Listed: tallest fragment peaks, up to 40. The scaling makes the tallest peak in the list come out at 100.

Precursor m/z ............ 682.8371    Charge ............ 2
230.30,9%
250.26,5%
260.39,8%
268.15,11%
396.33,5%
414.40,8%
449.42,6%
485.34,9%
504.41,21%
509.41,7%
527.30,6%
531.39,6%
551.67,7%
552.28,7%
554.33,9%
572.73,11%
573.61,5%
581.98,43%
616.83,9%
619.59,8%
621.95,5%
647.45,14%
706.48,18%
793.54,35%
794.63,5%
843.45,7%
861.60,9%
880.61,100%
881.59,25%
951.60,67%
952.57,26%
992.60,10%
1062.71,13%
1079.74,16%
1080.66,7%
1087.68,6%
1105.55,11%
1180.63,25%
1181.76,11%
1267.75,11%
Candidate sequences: {"PSTQASSSDMIIK": "99%"}
Modified residues: none
Precursor mass error: -4.2 ppm
Cleavages seen: 11 of 12
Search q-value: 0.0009
Protein: Period circadian protein (per, P07663)
Protein positions: 54-66
Species: Drosophila melanogaster
Order not shown by the fragments: I12-K13
Identified fragments: 260.39 y2; 268.15 b3-H2O; 396.33 b4-H2O; 414.40 b4; 485.34 b5; 504.41 y4; 531.39 y10-H2O++; 554.33 b6-H2O; 581.98 y11-H2O++; 619.59 y5; 706.48 y6; 793.54 y7; 794.63 y7 iso1; 843.45 b9-H2O; 861.60 b9; 880.61 y8; 881.59 y8 iso1; 951.60 y9; 952.57 y9 iso1; 992.60 b10; 1062.71 y10-NH3; 1079.74 y10; 1080.66 y10 iso1; 1087.68 b11-H2O; 1105.55 b11; 1180.63 y11; 1181.76 y11 iso1; 1267.75 y12

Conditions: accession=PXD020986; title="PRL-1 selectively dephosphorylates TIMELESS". Organism: Drosophila melanogaster. Experimental condition: strain: S2; material: cells, immunoprecipitated gel band. The enzyme used for digestion was trypsin. Mass spectrometer: LTQ Orbitrap Elite. Fragmentation method: CID. Fragment masses are of low resolution, good to about 0.5 m/z.